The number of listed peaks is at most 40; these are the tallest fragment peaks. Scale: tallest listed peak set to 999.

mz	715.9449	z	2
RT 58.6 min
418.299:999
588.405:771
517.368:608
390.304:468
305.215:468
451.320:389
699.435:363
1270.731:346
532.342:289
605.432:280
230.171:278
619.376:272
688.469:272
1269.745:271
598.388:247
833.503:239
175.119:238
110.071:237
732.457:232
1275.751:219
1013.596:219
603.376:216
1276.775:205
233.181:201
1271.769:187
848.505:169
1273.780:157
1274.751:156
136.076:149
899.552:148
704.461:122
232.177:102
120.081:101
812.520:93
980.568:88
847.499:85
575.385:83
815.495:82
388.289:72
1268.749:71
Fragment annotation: 451.320 y1 +K(tmtpro); 598.388 y2 +F; 699.435 y3 +T; 812.520 y4 +L; 899.552 y5 +S; 1013.596 y6 +N; 418.299 b1 +(tmtpro)-I; 532.342 b2 +N; 619.376 b3 +S; 732.457 b4 +L; 833.503 b5 +T; 980.568 b6 +F; 815.495 b5-H2O; 390.304 a1; 704.461 a4; 120.081 immonium F; 305.215 whole tag
Rank 1: (tmtpro)-INSLTFK(tmtpro)
Assignment confidence: very strong, 99%
Runners-up: none in contention
Molecular formula: C54[13C]14H113N11[15N]4O17
Share of listed intensity explained: 47%
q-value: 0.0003
Taxon: Homo sapiens
Stretches of unproven order: none

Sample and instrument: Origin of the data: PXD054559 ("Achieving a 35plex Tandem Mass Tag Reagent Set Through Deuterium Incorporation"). This one is from Homo sapiens. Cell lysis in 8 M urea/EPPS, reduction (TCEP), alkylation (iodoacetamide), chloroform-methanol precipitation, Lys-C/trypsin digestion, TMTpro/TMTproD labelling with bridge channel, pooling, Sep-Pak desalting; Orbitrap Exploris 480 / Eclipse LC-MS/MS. Protease used: trypsin. Note that fragmentation was by HCD.